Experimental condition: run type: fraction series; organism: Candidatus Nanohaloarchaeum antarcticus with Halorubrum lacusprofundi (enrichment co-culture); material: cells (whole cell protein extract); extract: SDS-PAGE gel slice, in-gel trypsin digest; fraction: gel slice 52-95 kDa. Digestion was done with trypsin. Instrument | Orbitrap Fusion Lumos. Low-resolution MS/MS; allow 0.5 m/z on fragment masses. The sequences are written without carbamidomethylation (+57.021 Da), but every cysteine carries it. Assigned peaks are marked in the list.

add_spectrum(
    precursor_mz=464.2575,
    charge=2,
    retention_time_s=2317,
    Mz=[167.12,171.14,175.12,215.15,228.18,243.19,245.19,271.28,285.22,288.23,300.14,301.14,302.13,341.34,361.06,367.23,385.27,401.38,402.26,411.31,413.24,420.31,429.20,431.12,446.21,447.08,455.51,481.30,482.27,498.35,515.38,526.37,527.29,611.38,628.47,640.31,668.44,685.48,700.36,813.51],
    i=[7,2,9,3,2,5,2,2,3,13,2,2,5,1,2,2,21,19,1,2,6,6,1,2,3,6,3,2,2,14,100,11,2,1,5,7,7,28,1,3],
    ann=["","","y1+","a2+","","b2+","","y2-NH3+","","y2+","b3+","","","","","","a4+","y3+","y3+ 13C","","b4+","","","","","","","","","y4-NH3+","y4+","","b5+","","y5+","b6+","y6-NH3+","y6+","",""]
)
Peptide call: (-17.03)-QMGINLLR (0.99)
Mods: cyclisation to pyroglutamate on the N-terminus; Formula: C40H70N12O11S; Intensity explained: 78%; Bonds covered: 6 of 7; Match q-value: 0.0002; Precursor neutral mass: 926.500 Da